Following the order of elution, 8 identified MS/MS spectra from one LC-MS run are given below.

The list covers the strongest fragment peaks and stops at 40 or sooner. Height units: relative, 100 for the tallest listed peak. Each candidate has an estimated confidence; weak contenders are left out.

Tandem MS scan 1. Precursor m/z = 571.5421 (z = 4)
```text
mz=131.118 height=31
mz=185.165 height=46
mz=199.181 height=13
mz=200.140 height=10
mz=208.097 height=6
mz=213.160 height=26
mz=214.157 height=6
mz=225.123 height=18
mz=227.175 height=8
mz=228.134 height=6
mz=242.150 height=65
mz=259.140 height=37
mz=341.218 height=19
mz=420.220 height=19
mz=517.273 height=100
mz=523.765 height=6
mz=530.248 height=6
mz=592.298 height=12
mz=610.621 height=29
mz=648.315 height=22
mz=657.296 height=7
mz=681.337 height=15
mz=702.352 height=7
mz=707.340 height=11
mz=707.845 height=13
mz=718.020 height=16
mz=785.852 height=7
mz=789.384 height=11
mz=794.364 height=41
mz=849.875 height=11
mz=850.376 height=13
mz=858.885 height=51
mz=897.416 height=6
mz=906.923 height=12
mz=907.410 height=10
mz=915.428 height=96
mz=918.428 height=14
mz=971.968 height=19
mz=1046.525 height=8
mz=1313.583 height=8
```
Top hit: IQVILEC[+71.0371]TEHKESGQPGTSR (90%)
Matched peaks: 517.273 [y5], 915.428 [y16++], 242.150 [b2], 858.885 [y15++], 185.165 [int VI-CO], 794.364 [y14++], 259.140 [y5++], 610.621 [y16+++], 213.160 [int VI], 648.315 [y17+++], 971.968 [y17++], 341.218 [b3], 420.220 [y4], 225.123 [b2-NH3], 681.337 [y18+++], 918.428 [y9], 707.845 [y13++ isotope], 850.376 [y15-NH3++], 199.181 [int IL-CO], 592.298 [y11++], 789.384 [y8], 707.340 [y13++], 849.875 [y15-H2O++], 200.140 [int QV-CO], 227.175 [int IL], 1046.525 [y10], 785.852 [y14-NH3++], 702.352 [y7], 228.134 [int QV], 523.765 [y10++], 214.157 [a2]

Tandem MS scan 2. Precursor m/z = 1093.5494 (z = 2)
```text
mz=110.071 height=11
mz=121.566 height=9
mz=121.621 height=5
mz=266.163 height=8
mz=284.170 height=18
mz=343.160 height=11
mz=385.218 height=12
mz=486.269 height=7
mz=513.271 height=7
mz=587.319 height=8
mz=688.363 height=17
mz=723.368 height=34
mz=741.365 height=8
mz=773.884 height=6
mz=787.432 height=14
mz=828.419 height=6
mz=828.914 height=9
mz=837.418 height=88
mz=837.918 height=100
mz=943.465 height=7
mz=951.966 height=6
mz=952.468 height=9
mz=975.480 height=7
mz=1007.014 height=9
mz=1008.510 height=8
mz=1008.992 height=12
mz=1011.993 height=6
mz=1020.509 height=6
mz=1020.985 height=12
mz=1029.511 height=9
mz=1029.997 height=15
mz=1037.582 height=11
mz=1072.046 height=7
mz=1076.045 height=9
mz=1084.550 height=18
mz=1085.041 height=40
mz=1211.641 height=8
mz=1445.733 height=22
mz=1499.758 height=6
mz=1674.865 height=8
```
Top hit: GILNDPMPHC[+71.0371]HIVTTTTHK (90%)
Matched peaks: 837.918 [y14++ isotope], 837.418 [y14++], 1085.041 [prec-NH3++], 723.368 [y12++], 1445.733 [y12], 1084.550 [prec-H2O++], 284.170 [y2], 688.363 [y6], 787.432 [y7], 385.218 [y3], 1037.582 [y9], 343.160 [int LND], 110.071 [immonium H], 828.914 [y14-NH3++], 952.468 [b17++ isotope], 741.365 [b7], 1211.641 [y10], 587.319 [y5], 1008.510 [y17++], 266.163 [y2-H2O], 486.269 [y4], 513.271 [b5], 943.465 [b17-NH3++], 975.480 [b9], 1011.993 [b18-NH3++], 951.966 [b17++], 1020.509 [b18++], 828.419 [y14-H2O++]

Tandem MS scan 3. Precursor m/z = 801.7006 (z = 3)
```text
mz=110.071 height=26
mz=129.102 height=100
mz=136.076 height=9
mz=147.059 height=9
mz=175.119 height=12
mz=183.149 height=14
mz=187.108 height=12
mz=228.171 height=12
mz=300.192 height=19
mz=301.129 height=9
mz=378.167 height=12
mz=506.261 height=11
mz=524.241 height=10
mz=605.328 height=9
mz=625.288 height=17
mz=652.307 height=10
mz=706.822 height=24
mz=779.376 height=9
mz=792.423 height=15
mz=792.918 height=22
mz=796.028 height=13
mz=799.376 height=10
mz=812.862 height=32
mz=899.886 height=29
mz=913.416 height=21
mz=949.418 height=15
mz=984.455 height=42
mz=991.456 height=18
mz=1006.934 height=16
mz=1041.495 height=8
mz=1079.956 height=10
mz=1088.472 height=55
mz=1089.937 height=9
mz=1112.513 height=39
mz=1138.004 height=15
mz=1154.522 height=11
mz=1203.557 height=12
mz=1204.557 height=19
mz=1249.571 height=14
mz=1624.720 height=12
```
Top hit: KVYDVC[+71.0371]PDYHQANFQYGER (90%)
Matched peaks: 1088.472 [y17++], 984.455 [y8], 1112.513 [y9], 812.862 [y13++], 899.886 [y14++], 110.071 [immonium H], 706.822 [y11++], 913.416 [y7], 991.456 [b8], 625.288 [y10++], 1006.934 [y16++], 1138.004 [y18++], 949.418 [y15++], 1249.571 [y10], 796.028 [prec-NH3+++], 1624.720 [y13], 175.119 [y1], 228.171 [b2], 378.167 [int VYD], 1154.522 [b9], 506.261 [b4], 524.241 [y4], 652.307 [y5], 799.376 [y6], 1079.956 [y17-NH3++], 301.129 [int YH], 605.328 [b5], 779.376 [b6], 136.076 [immonium Y]

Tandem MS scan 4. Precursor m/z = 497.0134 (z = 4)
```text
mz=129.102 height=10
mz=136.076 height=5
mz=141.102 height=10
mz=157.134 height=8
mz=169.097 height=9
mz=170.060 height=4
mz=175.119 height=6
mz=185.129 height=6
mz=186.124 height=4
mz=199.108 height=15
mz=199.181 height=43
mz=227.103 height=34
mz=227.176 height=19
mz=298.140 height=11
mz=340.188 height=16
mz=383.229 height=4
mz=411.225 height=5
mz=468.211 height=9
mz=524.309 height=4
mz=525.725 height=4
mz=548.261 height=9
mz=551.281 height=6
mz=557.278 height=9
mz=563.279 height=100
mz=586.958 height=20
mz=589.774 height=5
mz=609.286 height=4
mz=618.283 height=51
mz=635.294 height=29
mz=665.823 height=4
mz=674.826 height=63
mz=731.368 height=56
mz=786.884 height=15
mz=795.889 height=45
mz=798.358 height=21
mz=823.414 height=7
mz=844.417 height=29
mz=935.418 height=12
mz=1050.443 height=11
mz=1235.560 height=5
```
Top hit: ILAPEILGKDHYSC[+71.0371]AQR (90%)
Matched peaks: 563.279 [y14+++], 674.826 [y11++], 731.368 [y12++], 618.283 [y10++], 795.889 [y13++], 199.181 [a2], 227.103 [int PE], 844.417 [y14++], 635.294 [y5], 798.358 [y6], 586.958 [y15+++], 227.176 [b2], 340.188 [int PEI], 199.108 [int PE-CO], 786.884 [y13-H2O++], 935.418 [y7], 1050.443 [y8], 298.140 [int APE], 141.102 [int AP-CO], 169.097 [int AP], 468.211 [y7++], 548.261 [y4], 157.134 [int LA-CO], 175.119 [y1], 185.129 [int LA], 136.076 [immonium Y], 1235.560 [y10], 589.774 [y9++], 411.225 [int LAPE], 525.725 [y8++], 665.823 [y11-H2O++], 524.309 [b5], 186.124 [int GK]

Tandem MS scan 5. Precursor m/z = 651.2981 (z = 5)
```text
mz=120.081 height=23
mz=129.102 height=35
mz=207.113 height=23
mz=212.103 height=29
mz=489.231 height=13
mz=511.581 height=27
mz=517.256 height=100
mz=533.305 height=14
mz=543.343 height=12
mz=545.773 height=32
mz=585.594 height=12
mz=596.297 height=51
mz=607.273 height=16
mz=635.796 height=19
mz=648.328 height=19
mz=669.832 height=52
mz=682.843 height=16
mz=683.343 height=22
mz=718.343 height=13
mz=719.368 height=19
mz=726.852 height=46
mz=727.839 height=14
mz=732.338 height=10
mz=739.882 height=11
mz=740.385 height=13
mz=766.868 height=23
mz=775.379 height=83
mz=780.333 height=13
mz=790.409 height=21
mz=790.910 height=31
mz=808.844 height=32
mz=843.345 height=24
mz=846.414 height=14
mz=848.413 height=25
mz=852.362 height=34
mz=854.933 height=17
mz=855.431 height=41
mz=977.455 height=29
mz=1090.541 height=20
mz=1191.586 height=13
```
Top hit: SFKDEPAAHWTC[+71.0371]DGSPNFTLEEADKTER (90%)
Matched peaks: 517.256 [y13+++], 775.379 [y13++], 669.832 [y11++], 596.297 [y10++], 726.852 [y12++], 852.362 [b15++], 808.844 [b14++], 545.773 [y9++], 977.455 [y8], 212.103 [int PN], 848.413 [y7], 207.113 [a2], 120.081 [immonium F], 766.868 [y13-NH3++], 1090.541 [y9], 635.796 [b11++], 719.368 [y6], 648.328 [y5], 607.273 [b5], 533.305 [y4], 780.333 [b13++], 718.343 [y12-NH3++], 489.231 [y8++], 1191.586 [y10]

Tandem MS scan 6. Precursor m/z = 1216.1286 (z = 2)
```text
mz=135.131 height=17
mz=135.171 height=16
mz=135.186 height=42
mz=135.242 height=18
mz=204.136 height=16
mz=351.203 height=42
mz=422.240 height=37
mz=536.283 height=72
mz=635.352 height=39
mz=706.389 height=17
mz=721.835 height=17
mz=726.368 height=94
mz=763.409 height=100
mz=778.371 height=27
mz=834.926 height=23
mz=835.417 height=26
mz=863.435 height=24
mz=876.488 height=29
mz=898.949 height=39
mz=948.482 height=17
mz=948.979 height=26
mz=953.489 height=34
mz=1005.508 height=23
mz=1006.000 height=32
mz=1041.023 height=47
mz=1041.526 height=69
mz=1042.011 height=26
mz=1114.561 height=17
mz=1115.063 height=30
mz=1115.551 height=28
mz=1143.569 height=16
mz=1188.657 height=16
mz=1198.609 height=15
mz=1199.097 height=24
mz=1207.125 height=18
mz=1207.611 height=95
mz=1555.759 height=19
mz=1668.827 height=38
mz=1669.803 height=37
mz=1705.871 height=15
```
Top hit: FRGHLDNISNNC[+71.0371]LIGAVNAFGK (90%)
Matched peaks: 763.409 [y8], 1207.611 [prec-NH3++], 726.368 [b6], 536.283 [y5], 1041.526 [b19++ isotope], 1041.023 [b19++], 351.203 [y3], 898.949 [b16++], 635.352 [y6], 1668.827 [b14], 422.240 [y4], 953.489 [b8], 1115.063 [b20++ isotope], 876.488 [y9], 778.371 [b13++], 948.979 [b17++ isotope], 863.435 [b15++], 834.926 [b14++], 1005.508 [b18++], 1555.759 [b13], 1207.125 [prec-H2O++], 706.389 [y7], 948.482 [b17++], 721.835 [b12++], 1114.561 [b20++], 204.136 [y2], 1705.871 [y16]

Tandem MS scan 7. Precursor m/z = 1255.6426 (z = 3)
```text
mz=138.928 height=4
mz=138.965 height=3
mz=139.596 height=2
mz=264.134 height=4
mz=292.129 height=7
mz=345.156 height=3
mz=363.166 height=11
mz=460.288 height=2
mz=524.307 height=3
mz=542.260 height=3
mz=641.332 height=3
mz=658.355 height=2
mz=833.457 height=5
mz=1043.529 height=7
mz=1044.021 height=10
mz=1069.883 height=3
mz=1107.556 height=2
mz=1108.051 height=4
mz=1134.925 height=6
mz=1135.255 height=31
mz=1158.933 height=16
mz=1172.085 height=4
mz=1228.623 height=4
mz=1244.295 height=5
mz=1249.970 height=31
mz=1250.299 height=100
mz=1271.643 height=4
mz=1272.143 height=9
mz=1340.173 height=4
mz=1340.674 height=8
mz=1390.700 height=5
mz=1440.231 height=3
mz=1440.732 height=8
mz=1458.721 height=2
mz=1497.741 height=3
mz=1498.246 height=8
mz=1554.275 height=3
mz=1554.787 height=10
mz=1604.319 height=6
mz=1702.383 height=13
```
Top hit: QYAPVVLDVTHSLQQPNQSSGVTGGRPDMIETIAR (90%)
Mods: none | Error: +2.9 ppm | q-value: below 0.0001
Matched peaks: 1250.299 [prec-NH3+++ isotope], 1249.970 [prec-NH3+++], 363.166 [b3], 1554.787 [y15-H2O], 1272.143 [y24++ isotope], 1498.246 [y28++ isotope], 1340.674 [y25++ isotope], 1440.732 [y27++ isotope], 292.129 [b2], 1043.529 [y20++], 1134.925 [y32+++], 1390.700 [y26++], 833.457 [y7], 264.134 [a2], 1271.643 [y24++], 1108.051 [y21++ isotope], 1340.173 [y25++], 542.260 [b5-NH3], 1497.741 [y28++], 1440.231 [y27++], 345.156 [b3-H2O], 641.332 [b6-NH3], 1554.275 [y29++], 524.307 [int PVVLD], 1107.556 [y21++], 658.355 [b6], 460.288 [y4]

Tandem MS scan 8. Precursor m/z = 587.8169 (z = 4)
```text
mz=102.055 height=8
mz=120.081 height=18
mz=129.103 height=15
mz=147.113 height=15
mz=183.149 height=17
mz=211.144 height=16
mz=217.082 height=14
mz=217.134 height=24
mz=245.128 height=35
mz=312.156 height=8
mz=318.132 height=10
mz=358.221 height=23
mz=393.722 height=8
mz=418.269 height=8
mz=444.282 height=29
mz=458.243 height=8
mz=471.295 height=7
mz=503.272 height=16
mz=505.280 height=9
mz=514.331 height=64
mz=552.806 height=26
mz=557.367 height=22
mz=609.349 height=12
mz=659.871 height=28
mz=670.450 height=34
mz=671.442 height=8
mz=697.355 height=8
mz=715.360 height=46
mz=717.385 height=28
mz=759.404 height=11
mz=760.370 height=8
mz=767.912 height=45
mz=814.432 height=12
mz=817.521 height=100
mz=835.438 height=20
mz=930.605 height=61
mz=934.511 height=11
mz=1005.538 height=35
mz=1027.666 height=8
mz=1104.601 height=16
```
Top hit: AGKLTDEVTDTLVAVC[+71.0371]KDLSAK (90%)
Matched peaks: 715.360 [b7], 767.912 [y14++], 1005.538 [y9], 659.871 [y12++], 717.385 [y13++], 552.806 [y10++], 835.438 [y7], 120.081 [b3-H2O++], 1104.601 [y10], 503.272 [y9++], 147.113 [y1], 129.103 [y1-H2O], 217.082 [int TD], 814.432 [b8], 609.349 [y11++], 759.404 [y14-NH3++], 934.511 [y8], 318.132 [int TDT], 458.243 [b9++], 418.269 [y4], 102.055 [immonium E], 697.355 [b7-H2O], 471.295 [b5]
Another precursor seems to contribute: FPIFILPTVK [z=2] - 245.128 [b2], 444.282 [y4], 505.280 [b4], 557.367 [y5], 670.450 [y6], 817.521 [y7], 930.605 [y8]

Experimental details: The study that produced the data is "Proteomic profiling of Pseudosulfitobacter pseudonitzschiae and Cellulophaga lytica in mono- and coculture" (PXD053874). Organisms in this study: Cellulophaga lytica and Pseudosulfitobacter pseudonitzschiae. Recorded for this sample: material: cells from agar colonies; medium: RMAR agar (1.2% agar). Cleaved with trypsin. Acquisition: HCD on Orbitrap Exploris 480.